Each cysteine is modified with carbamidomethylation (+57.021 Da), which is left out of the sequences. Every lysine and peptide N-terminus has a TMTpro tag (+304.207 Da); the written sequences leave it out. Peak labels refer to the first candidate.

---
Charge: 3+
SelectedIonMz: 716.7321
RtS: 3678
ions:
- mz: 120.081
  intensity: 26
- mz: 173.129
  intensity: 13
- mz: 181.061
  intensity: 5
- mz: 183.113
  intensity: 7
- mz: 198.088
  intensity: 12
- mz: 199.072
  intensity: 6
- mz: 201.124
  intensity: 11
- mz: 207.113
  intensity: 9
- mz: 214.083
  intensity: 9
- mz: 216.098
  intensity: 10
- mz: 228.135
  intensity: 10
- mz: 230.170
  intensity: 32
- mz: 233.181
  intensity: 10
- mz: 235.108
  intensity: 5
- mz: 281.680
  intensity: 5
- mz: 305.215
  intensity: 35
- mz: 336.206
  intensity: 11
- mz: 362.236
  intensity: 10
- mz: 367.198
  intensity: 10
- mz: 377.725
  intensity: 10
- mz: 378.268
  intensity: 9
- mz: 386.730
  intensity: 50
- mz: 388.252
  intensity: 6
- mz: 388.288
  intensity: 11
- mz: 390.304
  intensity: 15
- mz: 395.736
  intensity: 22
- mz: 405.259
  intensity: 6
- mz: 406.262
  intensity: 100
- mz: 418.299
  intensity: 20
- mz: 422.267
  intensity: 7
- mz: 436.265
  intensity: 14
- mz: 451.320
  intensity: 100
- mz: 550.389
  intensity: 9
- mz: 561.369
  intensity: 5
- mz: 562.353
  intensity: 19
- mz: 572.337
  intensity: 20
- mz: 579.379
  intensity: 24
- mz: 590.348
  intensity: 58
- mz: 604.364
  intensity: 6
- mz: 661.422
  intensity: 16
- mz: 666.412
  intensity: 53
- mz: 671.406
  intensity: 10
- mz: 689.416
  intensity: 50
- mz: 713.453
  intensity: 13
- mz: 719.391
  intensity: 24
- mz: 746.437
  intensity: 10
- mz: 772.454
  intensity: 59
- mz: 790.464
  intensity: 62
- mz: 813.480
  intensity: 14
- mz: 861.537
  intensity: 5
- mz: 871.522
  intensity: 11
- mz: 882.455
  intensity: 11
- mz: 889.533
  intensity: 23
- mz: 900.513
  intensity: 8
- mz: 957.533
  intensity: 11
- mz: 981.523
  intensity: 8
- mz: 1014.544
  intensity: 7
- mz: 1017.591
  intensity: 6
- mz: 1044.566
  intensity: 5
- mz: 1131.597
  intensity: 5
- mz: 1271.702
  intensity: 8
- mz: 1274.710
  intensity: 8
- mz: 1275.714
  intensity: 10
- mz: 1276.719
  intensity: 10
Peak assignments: 451.32 y1, 579.38 y2, 666.41 y3, 813.48 y4, 900.51 y5, 957.53 y6, 1044.57 y7, 1131.60 y8, 406.26 b1, 590.35 b3, 689.42 b4, 790.46 b5, 889.53 b6, 1017.59 b7, 561.37 y2-H2O, 281.68 y2-NH3(2+), 572.34 b3-H2O, 671.41 b4-H2O, 772.45 b5-H2O, 871.52 b6-H2O, 378.27 a1, 562.35 a3, 661.42 a4, 861.54 a6, 173.13 int(VT-CO), 183.11 int(VT-H2O), 198.09 int(QS-H2O), 201.12 int(VT), 207.11 int(SF-CO), 216.10 int(QS), 228.14 int(VQ), 235.11 int(SF), 120.08 F immonium, 305.22 cleaved tag
Possible peptides:
- TPSVTVQSSGSFSQK	0.99
PTMs: only the fixed ones
Formula: C81[13C]14H156N20[15N]4O31
Monoisotopic mass: 2147.1719 Da
Intensity explained: 68%
Bonds covered: 13 of 14
Residues the ladder does not order: P2-S3

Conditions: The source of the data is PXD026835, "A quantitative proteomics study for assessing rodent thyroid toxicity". The analysed material came from Rattus norvegicus. Tissue lysed in RIPA buffer with inhibitors; SP3 digestion with trypsin; TMTpro 16-plex labelling; two fractions; nano-LC (UltiMate 3000, NanoMate ESI) on Q Exactive HF, top-15 data-dependent acquisition. Experimental condition: strain: Wistar (RjHan:WI), male; material: liver; fraction: 1. The digest was prepared with trypsin. MS/MS on Q Exactive HF, fragmentation by HCD.